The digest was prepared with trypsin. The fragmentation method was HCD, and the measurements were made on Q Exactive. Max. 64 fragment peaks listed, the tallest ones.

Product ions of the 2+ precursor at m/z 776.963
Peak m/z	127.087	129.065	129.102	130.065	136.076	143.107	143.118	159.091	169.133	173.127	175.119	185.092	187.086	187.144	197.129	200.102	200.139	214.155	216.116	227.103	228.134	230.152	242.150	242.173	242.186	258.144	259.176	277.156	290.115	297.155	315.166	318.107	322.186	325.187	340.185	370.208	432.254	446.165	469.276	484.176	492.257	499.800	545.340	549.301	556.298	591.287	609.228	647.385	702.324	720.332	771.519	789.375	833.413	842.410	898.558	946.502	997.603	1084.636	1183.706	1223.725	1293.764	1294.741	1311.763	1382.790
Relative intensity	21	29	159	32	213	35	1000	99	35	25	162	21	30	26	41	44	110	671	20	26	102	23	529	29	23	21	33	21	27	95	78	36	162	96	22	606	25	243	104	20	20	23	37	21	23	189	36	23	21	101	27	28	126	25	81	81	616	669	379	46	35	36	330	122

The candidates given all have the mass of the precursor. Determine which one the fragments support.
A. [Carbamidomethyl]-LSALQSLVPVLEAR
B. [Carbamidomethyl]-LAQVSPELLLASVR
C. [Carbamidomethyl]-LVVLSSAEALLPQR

The peptide is [Carbamidomethyl]-LAQVSPELLLASVR (B).

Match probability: 0.85
Fragment ions: a1 (143.118), y1 (175.119), internal SP (185.092), internal AQ (200.102), internal QV-CO (200.139), a2 (214.155), internal PE (227.103), internal QV (228.134), b2 (242.150), internal ASV (258.144), internal QVS-H2O (297.155), internal QVS (315.166), internal PEL (340.185), b3 (370.208), y4 (432.254), b4 (469.276), y5 (545.340), y12-H2O++ (647.385), y9 (997.603), y10 (1084.636), y11 (1183.706), y12-NH3 (1294.741), y12 (1311.763), y13 (1382.790)